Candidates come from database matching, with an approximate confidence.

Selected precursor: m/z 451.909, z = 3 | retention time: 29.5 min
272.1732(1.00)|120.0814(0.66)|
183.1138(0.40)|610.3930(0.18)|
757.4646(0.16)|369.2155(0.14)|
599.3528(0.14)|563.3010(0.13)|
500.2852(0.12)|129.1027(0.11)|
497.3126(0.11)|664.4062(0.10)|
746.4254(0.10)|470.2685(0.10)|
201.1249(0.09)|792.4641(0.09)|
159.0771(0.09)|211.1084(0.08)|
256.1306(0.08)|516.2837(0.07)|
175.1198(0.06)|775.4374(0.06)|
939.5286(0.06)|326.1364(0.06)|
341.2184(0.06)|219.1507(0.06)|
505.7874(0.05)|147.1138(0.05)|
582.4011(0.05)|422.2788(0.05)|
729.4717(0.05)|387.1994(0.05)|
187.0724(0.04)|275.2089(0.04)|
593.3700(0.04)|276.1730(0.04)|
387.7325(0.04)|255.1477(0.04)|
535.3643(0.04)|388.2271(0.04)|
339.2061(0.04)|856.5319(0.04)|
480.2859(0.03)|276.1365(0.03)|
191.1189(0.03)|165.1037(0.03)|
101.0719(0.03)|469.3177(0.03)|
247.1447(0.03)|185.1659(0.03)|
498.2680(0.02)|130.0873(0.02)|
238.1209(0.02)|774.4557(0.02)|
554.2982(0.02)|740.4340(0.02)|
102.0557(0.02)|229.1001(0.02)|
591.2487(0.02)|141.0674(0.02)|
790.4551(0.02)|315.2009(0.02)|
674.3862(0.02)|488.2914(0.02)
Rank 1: EVDAFQELFKK (confident, 99%)
Mods: none
Chemical formula: C63H96N14O19
Calculated mass: 1352.6976 Da
Bonds covered: 9 of 10
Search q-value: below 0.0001
From protein: Uncharacterized protein (DEACI_0770, A0A8S0XBU8)
Protein's organism: Acididesulfobacillus acetoxydans
Interpreted peaks:
101.0719  immonium Q
102.0557  a_1
120.0814  immonium F
129.1027  y_1-H2O
130.0873  y_1-NH3
147.1138  y_1
201.1249  a_2
211.1084  b_2-H2O
275.2089  y_2
326.1364  b_3-H2O
387.7325  y_6-H2O 2+
388.2271  y_6-NH3 2+
422.2788  y_3
470.2685  y_7 2+
505.7874  y_8 2+
535.3643  y_4
554.2982  y_9-H2O 2+
563.3010  y_9 2+
664.4062  y_5
774.4557  y_6-H2O
775.4374  y_6-NH3
792.4641  y_6
939.5286  y_7
Probably mixed in: KLPSALFVIDPR (3+, m/z 452.61): y_1 175.1198, y_2 272.1732, y_3 387.1994, b_5 497.3126, y_4 500.2852, y_5 599.3528, b_6 610.3930, y_6 746.4254, b_7 757.4646, b_8 856.5319

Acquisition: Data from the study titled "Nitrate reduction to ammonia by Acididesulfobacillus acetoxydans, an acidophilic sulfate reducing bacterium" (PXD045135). Sample organism: Acididesulfobacillus acetoxydans. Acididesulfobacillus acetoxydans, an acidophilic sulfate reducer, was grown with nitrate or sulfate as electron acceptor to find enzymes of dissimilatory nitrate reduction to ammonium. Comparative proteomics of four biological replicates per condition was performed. Sample details: strain: DSM 29876; material: cells; medium: anoxic basal medium with glycerol and yeast extract; time: mid-exponential phase; treatment: nitrate as electron acceptor (20 mM nitrate). Protease: trypsin. Instrument and fragmentation method: Orbitrap Exploris 480, HCD.